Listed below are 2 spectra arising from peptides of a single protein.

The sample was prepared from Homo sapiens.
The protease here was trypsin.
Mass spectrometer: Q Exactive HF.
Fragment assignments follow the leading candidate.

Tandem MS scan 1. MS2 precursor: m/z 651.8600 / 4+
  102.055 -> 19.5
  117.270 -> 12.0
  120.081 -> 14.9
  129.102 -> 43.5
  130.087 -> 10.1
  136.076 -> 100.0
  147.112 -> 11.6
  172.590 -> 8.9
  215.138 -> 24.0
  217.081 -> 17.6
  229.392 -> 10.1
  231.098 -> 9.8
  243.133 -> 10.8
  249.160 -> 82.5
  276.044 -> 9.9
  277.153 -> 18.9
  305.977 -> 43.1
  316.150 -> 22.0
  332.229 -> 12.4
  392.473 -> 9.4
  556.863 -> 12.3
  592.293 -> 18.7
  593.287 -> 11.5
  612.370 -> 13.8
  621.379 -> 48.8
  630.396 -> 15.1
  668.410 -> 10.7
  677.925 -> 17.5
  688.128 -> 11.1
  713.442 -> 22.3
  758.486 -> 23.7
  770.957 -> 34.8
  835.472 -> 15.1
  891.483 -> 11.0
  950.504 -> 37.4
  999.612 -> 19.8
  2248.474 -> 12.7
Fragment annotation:
147.11,y1
332.23,y3
630.40,y6
758.49,y7
999.61,y9
556.86,y10^2+
621.38,y11^2+
677.93,y12^2+
713.44,y13^2+
770.96,y14^2+
835.47,y15^2+
950.50,y17^2+
277.15,b2
592.29,b5
129.10,y1-H2O
130.09,y1-NH3
612.37,y11-H2O^2+
891.48,y16-NH3^2+
249.16,a2
215.14,int(IT)
217.08,int(TD)
231.10,int(TE)
243.13,int(LE)
316.15,int(TDV)
102.06,imm E
136.08,imm Y
Interpretation: YITDVLTEEDALEILQKGQIGKK - very strong, 99%

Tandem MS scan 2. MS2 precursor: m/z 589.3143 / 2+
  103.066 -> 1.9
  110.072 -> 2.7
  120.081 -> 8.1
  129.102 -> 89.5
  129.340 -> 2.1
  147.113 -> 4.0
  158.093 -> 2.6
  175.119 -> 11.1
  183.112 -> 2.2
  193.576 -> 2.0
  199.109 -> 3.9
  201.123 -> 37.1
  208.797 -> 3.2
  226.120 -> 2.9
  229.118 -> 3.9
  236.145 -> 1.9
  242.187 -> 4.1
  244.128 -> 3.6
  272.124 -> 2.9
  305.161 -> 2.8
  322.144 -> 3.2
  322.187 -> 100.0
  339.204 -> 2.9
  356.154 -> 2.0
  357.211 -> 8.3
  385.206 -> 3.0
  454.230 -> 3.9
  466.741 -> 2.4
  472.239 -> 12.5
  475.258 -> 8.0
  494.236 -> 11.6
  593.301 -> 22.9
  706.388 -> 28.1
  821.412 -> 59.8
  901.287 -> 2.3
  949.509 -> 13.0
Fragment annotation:
175.12,y1
322.19,y2
494.24,y4
593.30,y5
706.39,y6
821.41,y7
949.51,y8
475.26,y8^2+
229.12,b2
357.21,b3
472.24,b4
158.09,y1-NH3
305.16,y2-NH3
466.74,y8-NH3^2+
339.20,b3-H2O
454.23,b4-H2O
201.12,a2
242.19,int(LK)
244.13,int(KD)
272.12,int(VGD)
385.21,int(DIVG)
120.08,imm F
Interpretation: DLKDIVGDFR - very strong, 99%

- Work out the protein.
  Mitochondrial enolase superfamily member 1 (ENOSF1, Q7L5Y1).

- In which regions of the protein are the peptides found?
  DLKDIVGDFR (80-89), YITDVLTEEDALEILQKGQIGKK (154-176).

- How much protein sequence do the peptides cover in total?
  Of 443 residues, they cover 33 (7%).